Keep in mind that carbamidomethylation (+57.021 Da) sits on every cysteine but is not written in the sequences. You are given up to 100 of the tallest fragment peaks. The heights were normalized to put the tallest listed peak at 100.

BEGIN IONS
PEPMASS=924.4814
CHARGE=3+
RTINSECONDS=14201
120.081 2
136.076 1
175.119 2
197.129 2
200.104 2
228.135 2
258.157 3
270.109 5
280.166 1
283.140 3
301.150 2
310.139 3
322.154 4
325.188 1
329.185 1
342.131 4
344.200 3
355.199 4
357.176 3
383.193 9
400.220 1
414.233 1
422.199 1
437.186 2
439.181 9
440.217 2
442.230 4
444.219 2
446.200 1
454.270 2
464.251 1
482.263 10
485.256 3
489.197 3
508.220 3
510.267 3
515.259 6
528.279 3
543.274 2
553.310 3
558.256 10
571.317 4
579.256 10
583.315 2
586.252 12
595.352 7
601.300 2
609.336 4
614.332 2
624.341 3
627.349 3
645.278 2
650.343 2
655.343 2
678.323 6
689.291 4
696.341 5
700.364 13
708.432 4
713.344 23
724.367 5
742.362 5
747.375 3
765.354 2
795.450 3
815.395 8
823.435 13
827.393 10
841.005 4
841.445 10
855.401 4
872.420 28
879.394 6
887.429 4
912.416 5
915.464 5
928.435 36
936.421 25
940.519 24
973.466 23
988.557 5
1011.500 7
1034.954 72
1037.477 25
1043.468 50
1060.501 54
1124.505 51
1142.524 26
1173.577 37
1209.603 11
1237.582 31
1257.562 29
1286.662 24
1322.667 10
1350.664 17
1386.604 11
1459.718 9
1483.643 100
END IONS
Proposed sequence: AQTVGAVDVVPGDIVLLSTGNSVAADM[Oxidation]R
How sure: near certain
Runners-up: none
Chemical formula: C117H199N33O42S | Error: +1.9 ppm | Share of listed intensity explained: 43% | Cleavages seen: 22 of 27 | Species: Toxoplasma gondii | Measured neutral mass: 2770.422 Da | Order not shown by the fragments: A1-Q2, G5-A6, P11-D13, I14-V15
What each peak is: y1 175.119, y2 322.154, y3 437.186, y4 508.220, y5 579.256, y6 678.323, y7 765.354, y8 879.394, y9 936.421, y10 1037.477, y11 1124.505, y12 1237.582, y13 1350.664, y26(2+) 1286.662, b2 200.104, b3 301.150, b4 400.220, b6 528.279, b7 627.349, b8 742.362, b9 841.445, b10 940.519, b13 1209.603, y2-CH4SO 258.157, y4-CH4SO 444.219, y5-CH4SO 515.259, y9-CH4SO 872.420, y10-CH4SO 973.466, y11-CH4SO 1060.501, b3-H2O 283.140, b4-NH3 383.193, b5-NH3 440.217, b6-H2O 510.267, b7-H2O 609.336, b8-H2O 724.367, b9-H2O 823.435, PGD internal 270.109, QTV internal 329.185, PGDIV internal 482.263
Apparently also in the isolation window: VQEPVFPPDEFPEDVDTNPMYFR (3+), giving b2 228.135, b3 357.176, b6 700.364, y5 713.344, y6 827.393, y7 928.435, y8 1043.468, y9 1142.524, y10 1257.562, y11 1386.604

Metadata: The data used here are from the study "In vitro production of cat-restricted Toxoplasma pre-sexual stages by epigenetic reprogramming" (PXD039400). Organisms in this study: Homo sapiens and Toxoplasma gondii RH. Conditions of this sample: strain: RH AP2XII-1 mAID / AP2XI-2 mAID; material: infected human foreskin fibroblast cells; genotype: AP2XII-1 and AP2XI-2 conditional double knockdown (auxin-inducible degron); treatment: indole-3-acetic acid (AP2 depletion); time: 48 h; medium: DMEM with 10% fetal bovine serum. The proteins were cleaved with trypsin. Analysis was carried out on Q Exactive HF.